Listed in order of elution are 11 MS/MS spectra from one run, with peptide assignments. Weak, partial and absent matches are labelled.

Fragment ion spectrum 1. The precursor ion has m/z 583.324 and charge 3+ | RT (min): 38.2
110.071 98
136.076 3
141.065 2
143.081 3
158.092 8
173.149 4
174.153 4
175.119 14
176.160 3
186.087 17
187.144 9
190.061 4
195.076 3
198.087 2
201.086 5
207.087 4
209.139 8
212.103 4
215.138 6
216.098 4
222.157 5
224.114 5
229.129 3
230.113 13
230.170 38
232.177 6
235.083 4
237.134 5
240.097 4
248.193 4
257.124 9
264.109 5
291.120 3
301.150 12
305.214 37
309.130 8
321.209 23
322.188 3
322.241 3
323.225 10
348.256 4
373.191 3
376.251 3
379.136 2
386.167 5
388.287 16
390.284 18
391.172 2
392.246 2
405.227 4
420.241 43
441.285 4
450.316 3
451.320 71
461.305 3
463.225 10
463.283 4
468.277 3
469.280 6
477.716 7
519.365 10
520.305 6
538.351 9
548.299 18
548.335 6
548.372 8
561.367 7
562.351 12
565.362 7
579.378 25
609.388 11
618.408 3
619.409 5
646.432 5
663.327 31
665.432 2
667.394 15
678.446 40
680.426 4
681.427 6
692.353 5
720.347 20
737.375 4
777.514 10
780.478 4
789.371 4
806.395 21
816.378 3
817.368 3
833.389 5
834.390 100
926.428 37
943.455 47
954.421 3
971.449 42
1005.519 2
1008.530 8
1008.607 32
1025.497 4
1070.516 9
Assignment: [TMTpro]-DQN[Deamidated]GNHVVQK[TMTpro]
Assignment confidence: almost certain, 99%
Mods: a TMTpro tag on the N-terminus, deamidation on N3 and a TMTpro tag on K10 | Formula: C62[13C]14H124N18[15N]4O24 | Bond coverage: 9 of 9 | Residues whose order the peaks leave open: none
Marked peaks: immonium H 110.071; internal HV-CO 209.139; internal HV 237.134; tag ion 305.214; internal GNH 309.130; a1 392.246; b1 420.241; y1 451.320; b6-NH3++ 477.716; a2 520.305; b2 548.299; y2-H2O 561.367; y2-NH3 562.351; y2 579.378; b3 663.327; y3 678.446; a4 692.353; b4 720.347; y4 777.514; a5 806.395; b5-H2O 816.378; b5-NH3 817.368; b5 834.390; a6 943.455; b6-NH3 954.421; b6 971.449; b7 1070.516

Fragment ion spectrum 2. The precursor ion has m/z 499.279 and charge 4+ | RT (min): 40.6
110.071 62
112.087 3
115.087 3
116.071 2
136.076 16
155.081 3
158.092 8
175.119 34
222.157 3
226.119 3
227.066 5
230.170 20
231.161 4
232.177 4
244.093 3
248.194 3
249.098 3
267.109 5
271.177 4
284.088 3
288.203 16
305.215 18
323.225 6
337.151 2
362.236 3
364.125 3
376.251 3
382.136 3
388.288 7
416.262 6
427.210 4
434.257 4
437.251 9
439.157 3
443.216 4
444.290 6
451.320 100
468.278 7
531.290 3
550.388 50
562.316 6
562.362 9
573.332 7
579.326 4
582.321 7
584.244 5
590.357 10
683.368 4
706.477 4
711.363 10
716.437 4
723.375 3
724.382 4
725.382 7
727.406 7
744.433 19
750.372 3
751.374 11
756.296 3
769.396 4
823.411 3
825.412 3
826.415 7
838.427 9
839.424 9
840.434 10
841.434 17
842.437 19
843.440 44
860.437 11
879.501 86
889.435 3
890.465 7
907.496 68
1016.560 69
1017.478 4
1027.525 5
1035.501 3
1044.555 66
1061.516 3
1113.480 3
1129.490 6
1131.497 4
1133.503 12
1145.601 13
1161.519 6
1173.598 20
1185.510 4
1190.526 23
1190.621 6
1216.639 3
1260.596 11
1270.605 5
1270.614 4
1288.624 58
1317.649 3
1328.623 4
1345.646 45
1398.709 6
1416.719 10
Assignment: [TMTpro]-REPGYHEN[Deamidated]GVVK[TMTpro]
Assignment confidence: highly likely, 90%
Mods: a TMTpro tag on the N-terminus, deamidation on N8 and a TMTpro tag on K12 | Formula: C76[13C]14H142N20[15N]4O26 | Bond coverage: 10 of 11 | Species: Mus musculus | Residues whose order the peaks leave open: P3-G4
Marked peaks: immonium H 110.071; immonium R-NH3 112.087; immonium Y 136.076; internal PG 155.081; b1++ 231.161; internal HE-H2O 249.098; internal HE 267.109; tag ion 305.215; internal HEN[Deamidated]-H2O 364.125; internal HEN[Deamidated] 382.136; internal HEN[Deamidated]G 439.157; y1 451.320; y2 550.388; a2 562.362; b2-NH3 573.332; internal PGYHE 584.244; b2 590.357; y4 706.477; a4 716.437; b4-NH3 727.406; b4 744.433; a5 879.501; b5-NH3 890.465; b5 907.496; a6 1016.560; b6-NH3 1027.525; b6 1044.555; a7 1145.601; b7 1173.598; b8-H2O 1270.614; b8 1288.624; a9 1317.649; b9-NH3 1328.623; b9 1345.646

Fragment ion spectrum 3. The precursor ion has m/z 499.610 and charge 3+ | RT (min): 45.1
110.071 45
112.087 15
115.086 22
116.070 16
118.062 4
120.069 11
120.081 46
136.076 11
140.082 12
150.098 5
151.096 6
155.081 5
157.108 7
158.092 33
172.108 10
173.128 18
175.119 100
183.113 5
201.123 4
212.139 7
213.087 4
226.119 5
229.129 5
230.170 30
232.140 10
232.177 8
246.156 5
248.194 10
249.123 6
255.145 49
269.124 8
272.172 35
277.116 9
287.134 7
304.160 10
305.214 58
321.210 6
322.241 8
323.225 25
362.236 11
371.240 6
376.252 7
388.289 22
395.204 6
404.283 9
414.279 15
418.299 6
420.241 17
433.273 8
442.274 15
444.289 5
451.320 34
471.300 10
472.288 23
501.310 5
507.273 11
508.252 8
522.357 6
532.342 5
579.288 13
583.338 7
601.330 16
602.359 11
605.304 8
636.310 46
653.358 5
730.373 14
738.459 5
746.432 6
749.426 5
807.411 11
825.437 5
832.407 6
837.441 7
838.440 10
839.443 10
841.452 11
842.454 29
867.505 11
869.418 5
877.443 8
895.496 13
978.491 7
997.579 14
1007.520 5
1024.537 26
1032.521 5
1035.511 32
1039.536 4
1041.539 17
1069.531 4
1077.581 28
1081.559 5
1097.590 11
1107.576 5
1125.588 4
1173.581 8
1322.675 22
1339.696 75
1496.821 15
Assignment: [TMTpro]-RGTFEETVPR selected as M+1
Assignment confidence: highly likely, 90%
Mods: a TMTpro tag on the N-terminus | Formula: C59[13C]7H107N17[15N]2O20 | Bond coverage: 9 of 9 | Residues whose order the peaks leave open: none
Marked peaks: immonium R-NH3 112.087; immonium F 120.081; y1-H2O 157.108; y1-NH3 158.092; y1 175.119; y2-NH3 255.145; y2 272.172; tag ion 305.214; y3 371.240; y4 472.288; b2-NH3 501.310; y5 601.330; b3-NH3 602.359; y6 730.373; b4-NH3 749.426; a5 867.505; y7 877.443; b5 895.496; y8 978.491; b6-NH3 1007.520; b6 1024.537; y9 1035.511; a7 1097.590; b7-H2O 1107.576; b7 1125.588

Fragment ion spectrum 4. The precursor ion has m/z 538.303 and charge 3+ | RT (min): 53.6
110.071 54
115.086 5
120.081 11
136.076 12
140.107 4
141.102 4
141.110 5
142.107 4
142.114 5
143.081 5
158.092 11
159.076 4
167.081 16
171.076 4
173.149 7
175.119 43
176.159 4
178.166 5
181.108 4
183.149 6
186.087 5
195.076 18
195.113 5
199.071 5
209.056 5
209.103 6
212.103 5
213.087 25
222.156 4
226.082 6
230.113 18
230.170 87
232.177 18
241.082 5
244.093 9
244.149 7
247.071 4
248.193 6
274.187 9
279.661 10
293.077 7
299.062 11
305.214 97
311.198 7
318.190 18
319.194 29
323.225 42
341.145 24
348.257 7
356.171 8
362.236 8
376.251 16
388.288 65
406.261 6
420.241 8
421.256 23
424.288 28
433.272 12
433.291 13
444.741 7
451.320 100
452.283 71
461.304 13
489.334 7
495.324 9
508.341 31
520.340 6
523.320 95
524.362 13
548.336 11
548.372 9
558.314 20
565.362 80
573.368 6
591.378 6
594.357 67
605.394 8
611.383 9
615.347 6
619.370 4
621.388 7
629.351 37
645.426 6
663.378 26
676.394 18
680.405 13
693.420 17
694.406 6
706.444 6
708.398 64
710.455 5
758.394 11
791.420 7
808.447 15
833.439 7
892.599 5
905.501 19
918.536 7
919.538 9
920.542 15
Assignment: [TMTpro]-FAANPN[Deamidated]QNK[TMTpro]
Assignment confidence: highly likely, 95%
Mods: a TMTpro tag on the N-terminus, deamidation on N6 and a TMTpro tag on K9 | Formula: C59[13C]14H115N15[15N]4O21 | Bond coverage: 8 of 8 | Species: Mus musculus | Residues whose order the peaks leave open: none
Marked peaks: immonium F 120.081; tag ion 305.214; internal PN[Deamidated]Q 341.145; a1 424.288; y5-NH3++ 444.741; y1 451.320; b1 452.283; a2 495.324; b2 523.320; y2-NH3 548.336; y2 565.362; b3 594.357; y3-NH3 676.394; a4 680.405; y3 693.420; b4 708.398; y4-NH3 791.420; y4 808.447; y5 905.501

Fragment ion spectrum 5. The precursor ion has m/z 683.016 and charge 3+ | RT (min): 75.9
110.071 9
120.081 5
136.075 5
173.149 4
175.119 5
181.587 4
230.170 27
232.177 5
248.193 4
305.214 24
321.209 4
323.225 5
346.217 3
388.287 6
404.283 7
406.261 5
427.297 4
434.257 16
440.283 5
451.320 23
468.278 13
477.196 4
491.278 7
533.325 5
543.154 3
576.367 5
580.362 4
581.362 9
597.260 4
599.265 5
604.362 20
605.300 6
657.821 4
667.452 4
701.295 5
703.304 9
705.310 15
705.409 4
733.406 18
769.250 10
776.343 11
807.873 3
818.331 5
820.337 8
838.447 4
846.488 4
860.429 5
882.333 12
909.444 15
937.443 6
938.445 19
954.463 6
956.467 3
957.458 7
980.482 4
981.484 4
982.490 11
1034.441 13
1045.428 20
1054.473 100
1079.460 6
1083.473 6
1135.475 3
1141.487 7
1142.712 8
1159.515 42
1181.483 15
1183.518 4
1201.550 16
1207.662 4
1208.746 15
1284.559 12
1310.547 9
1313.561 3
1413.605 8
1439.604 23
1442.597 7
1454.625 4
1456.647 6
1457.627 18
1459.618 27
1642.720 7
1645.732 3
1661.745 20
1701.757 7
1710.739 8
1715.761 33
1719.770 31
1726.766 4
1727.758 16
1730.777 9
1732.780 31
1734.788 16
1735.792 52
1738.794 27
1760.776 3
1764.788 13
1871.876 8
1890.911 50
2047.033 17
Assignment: [TMTpro]-EGLELPEDEEEK[TMTpro], carrying a sodium ion in place of a proton (+21.982 Da) at an undetermined site
Assignment confidence: about even, 40%
Marked peaks: tag ion 305.214; a1 406.261; b1 434.257; y1 451.320; b2 491.278; a3 576.367; y2 580.362; b3 604.362; y8++ 657.821; a4 705.409; b4 733.406; y4 838.447; b5 846.488; y7 1201.550; p 2047.033

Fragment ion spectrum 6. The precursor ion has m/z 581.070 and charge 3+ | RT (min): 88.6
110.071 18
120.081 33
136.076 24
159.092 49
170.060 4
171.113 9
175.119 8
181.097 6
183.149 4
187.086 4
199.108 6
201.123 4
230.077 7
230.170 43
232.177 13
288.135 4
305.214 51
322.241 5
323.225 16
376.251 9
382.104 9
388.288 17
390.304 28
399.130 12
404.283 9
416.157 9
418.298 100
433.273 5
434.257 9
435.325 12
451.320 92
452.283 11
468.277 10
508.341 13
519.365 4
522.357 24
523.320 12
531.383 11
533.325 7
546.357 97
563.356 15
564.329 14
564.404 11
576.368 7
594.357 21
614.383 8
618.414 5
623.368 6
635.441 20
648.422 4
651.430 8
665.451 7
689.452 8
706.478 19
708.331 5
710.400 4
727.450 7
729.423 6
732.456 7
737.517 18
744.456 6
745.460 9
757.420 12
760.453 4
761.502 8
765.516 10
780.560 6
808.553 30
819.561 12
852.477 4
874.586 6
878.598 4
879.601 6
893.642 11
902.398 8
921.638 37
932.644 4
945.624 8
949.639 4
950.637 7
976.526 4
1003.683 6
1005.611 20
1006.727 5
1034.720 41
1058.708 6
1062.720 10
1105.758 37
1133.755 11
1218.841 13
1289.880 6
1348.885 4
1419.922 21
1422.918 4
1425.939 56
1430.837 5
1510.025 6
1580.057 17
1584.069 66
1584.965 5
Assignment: [TMTpro]-K[TMTpro]ALLALAK[TMTpro] selected as M+1
Assignment confidence: almost certain, 99%
Mods: a TMTpro tag on the N-terminus, a TMTpro tag on K1 and a TMTpro tag on K8 | Formula: C63[13C]21H149N13[15N]6O18 | Bond coverage: 7 of 7 | Species: Mus musculus | Residues whose order the peaks leave open: none
Marked peaks: tag ion 305.214; y1 451.320; y2 522.357; y3-NH3 618.414; y3 635.441; y4-NH3 689.452; y4 706.478; b1 737.517; a2 780.560; b2 808.553; y5 819.561; a3 893.642; b3 921.638; y6 932.644; y7 1003.683; a4 1006.727; b4 1034.720; b5 1105.758; b6 1218.841; b7 1289.880

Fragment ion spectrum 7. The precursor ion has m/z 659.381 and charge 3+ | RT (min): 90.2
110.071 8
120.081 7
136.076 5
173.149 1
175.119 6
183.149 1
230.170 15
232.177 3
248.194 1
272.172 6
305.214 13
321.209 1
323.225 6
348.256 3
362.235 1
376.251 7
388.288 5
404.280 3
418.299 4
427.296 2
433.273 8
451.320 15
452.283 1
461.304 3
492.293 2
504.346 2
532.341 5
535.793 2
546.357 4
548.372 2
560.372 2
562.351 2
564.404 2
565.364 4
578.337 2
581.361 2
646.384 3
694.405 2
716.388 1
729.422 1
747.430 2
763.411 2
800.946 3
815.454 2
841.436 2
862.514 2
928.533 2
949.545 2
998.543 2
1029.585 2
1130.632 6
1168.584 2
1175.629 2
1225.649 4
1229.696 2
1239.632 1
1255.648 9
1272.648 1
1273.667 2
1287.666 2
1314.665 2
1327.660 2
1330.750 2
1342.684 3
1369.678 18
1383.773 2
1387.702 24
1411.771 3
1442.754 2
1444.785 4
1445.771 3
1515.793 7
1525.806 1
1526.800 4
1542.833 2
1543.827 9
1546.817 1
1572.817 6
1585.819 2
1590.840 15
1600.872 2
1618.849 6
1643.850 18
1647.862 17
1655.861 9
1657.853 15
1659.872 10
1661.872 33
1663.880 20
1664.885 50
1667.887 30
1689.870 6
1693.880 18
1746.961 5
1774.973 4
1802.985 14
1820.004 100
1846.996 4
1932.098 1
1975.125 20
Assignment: [TMTpro]-AGVNTVTTLVENK[TMTpro] and a sodium ion in place of a proton (+21.982 Da), position not fixed by the fragments
Assignment confidence: about even, 40%
Marked peaks: tag ion 305.214; a1 348.256; b1 376.251; b2 433.273; y1 451.320; a3 504.346; b3 532.341; y2 565.364; b4 646.384; y3 716.388; b5-H2O 729.422; b5 747.430; y12++ 800.946; y4 815.454; y5 928.533; y6 1029.585; y7 1130.632; y8 1229.696; y9 1330.750; a11 1383.773; b11 1411.771; y10 1444.785; b12 1525.806; y12 1600.872

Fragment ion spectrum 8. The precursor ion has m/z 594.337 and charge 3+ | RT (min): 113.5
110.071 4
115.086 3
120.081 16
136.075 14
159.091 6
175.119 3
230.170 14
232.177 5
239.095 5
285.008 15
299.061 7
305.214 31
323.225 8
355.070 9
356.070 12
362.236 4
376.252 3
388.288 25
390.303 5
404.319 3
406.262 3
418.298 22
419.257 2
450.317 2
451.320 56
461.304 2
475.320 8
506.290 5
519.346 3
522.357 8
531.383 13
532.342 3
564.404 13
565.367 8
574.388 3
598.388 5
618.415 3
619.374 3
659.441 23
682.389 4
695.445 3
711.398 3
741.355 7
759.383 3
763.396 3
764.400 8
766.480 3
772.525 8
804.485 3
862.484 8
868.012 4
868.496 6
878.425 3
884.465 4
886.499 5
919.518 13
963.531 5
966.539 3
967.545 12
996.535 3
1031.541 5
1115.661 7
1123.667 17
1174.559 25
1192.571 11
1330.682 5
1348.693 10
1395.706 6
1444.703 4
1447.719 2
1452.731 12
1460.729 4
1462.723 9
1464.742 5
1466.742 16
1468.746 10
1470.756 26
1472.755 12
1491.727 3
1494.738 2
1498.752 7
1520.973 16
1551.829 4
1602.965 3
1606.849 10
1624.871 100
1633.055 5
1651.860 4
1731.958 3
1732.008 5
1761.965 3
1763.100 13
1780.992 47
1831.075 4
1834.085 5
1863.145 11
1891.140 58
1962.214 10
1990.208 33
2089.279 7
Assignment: [TMTpro]-TLVEDLFADK[TMTpro] with a sodium ion in place of a proton (+21.982 Da) (unlocalised)
Assignment confidence: less likely, 25%
Other possibilities: [TMTpro]-LGSGPDGAEEIK[TMTpro] (less likely, 20%)
The fragments do not clearly separate these candidates.
Marked peaks for the first candidate: immonium F 120.081; tag ion 305.214; b1 406.262; y1 451.320; b2 519.346; b3 618.415; b5 862.484; y5 919.518; b9 1330.682; p 1780.992

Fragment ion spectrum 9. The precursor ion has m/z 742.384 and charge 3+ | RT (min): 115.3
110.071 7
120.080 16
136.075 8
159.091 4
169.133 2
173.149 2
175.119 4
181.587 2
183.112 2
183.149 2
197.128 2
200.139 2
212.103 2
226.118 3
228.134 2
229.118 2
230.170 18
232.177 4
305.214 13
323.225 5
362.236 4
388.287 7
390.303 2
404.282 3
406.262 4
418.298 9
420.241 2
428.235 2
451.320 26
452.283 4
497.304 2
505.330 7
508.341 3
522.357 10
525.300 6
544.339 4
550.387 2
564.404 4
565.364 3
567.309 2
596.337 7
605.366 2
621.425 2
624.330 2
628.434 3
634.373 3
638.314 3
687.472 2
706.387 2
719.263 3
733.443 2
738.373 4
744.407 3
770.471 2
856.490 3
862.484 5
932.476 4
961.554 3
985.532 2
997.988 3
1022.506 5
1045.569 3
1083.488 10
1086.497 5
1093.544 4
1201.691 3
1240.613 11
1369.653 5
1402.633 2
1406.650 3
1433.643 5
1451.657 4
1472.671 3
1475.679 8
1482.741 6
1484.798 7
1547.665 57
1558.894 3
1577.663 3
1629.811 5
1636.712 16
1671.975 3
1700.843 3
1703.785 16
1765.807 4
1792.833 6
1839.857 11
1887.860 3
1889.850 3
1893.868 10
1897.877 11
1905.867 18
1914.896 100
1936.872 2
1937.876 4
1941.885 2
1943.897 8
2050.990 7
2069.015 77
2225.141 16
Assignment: [TMTpro]-GYAFIEFASFEDAK[TMTpro] with a sodium ion in place of a proton (+21.982 Da) (unlocalised)
Assignment confidence: highly likely, 90%
Species: Mus musculus
Marked peaks: immonium F 120.080; immonium Y 136.075; tag ion 305.214; b1 362.236; y1 451.320; a2 497.304; y2-NH3 505.330; y2 522.357; b2 525.300; b3 596.337; b5 856.490; b6 985.532; y6 1022.506; y7 1093.544; y8 1240.613; y9 1369.653; y10 1482.741; y11 1629.811; y12 1700.843; b12 1703.785; p 2225.141

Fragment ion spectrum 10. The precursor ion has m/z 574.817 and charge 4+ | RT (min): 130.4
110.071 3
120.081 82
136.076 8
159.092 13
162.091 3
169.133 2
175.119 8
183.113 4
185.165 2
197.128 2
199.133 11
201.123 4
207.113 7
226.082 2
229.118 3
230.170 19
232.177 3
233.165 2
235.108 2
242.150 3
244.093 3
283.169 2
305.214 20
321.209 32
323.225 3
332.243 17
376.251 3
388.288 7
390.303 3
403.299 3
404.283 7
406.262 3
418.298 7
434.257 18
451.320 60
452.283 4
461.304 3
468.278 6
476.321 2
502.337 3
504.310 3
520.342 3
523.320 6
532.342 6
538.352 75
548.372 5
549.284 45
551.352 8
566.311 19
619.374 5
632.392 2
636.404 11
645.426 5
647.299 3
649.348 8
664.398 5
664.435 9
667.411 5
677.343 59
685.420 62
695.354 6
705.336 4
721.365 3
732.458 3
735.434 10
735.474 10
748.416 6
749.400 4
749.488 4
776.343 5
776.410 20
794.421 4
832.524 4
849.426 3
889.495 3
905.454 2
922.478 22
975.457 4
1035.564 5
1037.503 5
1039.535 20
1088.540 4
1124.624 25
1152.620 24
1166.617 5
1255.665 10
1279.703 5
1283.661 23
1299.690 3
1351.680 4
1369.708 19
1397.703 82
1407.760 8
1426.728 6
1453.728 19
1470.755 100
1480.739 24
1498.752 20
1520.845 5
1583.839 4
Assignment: unidentified

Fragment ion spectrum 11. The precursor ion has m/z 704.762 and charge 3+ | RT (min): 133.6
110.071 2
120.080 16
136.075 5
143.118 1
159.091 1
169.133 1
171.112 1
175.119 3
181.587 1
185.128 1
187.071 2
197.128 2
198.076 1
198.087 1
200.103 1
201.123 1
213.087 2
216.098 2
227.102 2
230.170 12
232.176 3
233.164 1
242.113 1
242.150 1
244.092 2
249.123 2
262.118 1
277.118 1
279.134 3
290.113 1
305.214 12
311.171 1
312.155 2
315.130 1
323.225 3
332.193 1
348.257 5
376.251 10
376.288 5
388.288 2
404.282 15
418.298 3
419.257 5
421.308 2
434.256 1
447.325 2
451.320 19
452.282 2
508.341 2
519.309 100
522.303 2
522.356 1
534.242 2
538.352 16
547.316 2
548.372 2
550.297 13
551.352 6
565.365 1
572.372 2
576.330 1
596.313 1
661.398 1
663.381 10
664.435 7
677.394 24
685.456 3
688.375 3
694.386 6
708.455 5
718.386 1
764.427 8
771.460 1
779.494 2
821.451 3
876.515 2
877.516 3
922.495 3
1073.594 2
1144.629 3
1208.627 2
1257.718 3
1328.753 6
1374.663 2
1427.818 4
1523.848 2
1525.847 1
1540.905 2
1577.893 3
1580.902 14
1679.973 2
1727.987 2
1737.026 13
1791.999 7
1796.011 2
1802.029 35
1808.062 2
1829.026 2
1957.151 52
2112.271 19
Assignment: [TMTpro]-APVLVALALIEGGMK[TMTpro] plus a sodium ion in place of a proton (+21.982 Da), site not determined
Assignment confidence: about even, 40%
Marked peaks: tag ion 305.214; a1 348.257; b1 376.251; y1 451.320; b3 572.372; b4 685.456; y7 1073.594; y8 1144.629; y9 1257.718; y10 1328.753; y11 1427.818; y12 1540.905; y14 1737.026; p 2112.271

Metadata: The material is from Mus musculus. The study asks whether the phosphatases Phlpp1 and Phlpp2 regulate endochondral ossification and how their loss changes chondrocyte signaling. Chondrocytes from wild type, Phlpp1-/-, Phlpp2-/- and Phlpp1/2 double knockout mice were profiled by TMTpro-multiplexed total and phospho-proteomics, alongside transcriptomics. Sample conditions: material: chondrocytes; extract: total protein (unenriched); fraction: 08. Digested with trypsin. Instrument of acquisition: Orbitrap Fusion Lumos.